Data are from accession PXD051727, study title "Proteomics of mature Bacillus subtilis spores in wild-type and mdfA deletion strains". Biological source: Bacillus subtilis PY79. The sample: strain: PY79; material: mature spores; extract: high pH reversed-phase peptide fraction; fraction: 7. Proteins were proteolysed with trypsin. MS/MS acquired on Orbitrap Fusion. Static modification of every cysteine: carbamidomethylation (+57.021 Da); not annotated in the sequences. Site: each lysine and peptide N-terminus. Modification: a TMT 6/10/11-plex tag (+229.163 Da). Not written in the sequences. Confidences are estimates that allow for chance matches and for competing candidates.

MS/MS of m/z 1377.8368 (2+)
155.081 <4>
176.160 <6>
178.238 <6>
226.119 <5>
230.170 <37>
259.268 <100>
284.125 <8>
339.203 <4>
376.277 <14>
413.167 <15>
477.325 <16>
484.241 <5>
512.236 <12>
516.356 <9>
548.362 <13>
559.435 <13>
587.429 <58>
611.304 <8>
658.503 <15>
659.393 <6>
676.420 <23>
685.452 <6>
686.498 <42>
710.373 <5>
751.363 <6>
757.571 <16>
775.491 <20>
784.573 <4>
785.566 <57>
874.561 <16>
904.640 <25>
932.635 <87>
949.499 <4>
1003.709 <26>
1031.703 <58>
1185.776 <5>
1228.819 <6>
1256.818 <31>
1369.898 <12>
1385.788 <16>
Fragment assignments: [(376.277, "y1"), (477.325, "y2"), (548.362, "y3"), (676.420, "y4"), (775.491, "y5"), (874.561, "y6"), (1385.788, "y11"), (587.429, "b1"), (686.498, "b2"), (785.566, "b3"), (932.635, "b4"), (1031.703, "b5"), (1185.776, "b7"), (1256.818, "b8"), (1369.898, "b9"), (659.393, "y4-NH3"), (559.435, "a1"), (658.503, "a2"), (757.571, "a3"), (904.640, "a4"), (1003.709, "a5"), (1228.819, "a8"), (155.081, "internal PG"), (226.119, "internal PGA"), (284.125, "internal PGE"), (339.203, "internal PGAL"), (413.167, "internal PGEE"), (512.236, "internal PGEEV"), (611.304, "internal PGEEVV"), (230.170, "tag ion")]
Proposed peptide: KVVFVPGALPGEEVVVQATK
Confidence in the match: 99%
Lower-ranked matches: none close
Calculated mass: 2753.6664 Da
Share of listed intensity explained: 82%
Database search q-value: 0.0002
From protein: Uncharacterized RNA methyltransferase YfjO (yfjO, O31545)
Position in protein: 38-57
Neutral mass: 2753.659 Da
Order not shown by the fragments: P6-G7, P10-V14